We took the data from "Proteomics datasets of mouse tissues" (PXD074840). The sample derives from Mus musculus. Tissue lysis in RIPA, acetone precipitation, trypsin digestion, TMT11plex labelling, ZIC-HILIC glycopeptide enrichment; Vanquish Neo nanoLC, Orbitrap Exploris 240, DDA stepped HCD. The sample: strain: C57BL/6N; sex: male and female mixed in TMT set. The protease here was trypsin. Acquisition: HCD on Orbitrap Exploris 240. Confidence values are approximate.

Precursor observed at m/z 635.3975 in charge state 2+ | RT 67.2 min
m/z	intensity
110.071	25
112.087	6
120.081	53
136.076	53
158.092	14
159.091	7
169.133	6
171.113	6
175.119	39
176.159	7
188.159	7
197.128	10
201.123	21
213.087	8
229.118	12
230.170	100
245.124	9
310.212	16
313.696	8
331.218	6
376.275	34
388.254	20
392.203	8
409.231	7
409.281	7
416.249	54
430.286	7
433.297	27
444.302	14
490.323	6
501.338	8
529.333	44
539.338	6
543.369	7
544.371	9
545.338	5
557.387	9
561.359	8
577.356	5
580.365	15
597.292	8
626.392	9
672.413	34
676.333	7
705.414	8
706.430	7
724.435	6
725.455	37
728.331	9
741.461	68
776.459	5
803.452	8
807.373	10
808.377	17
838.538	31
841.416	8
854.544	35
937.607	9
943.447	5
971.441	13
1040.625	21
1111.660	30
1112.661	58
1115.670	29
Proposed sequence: [TMT6plex]-WLPVLVASR 0.99
Calculated monoisotopic mass: 1268.7808 Da; Precursor error: -0.3 ppm; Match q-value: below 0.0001; Protein match: Equilibrative nucleoside transporter 1 (Slc29a1, Q9JIM1); Protein positions: 360-368; Order not shown by the fragments: A7-S8
Peak annotations:
ion	m/z
R-NH3 immonium	112.087
y_1-NH3	158.092
W immonium	159.091
y_1	175.119
cleaved tag	230.170
y_2-NH3	245.124
int(LPV)	310.212
a_1	388.254
int(PVLV)	409.281
b_1	416.249
a_2	501.338
b_2	529.333
y_5	545.338
b_3	626.392
y_7-NH3	724.435
b_4	725.455
y_7	741.461
b_5	838.538
y_8	854.544
b_6	937.607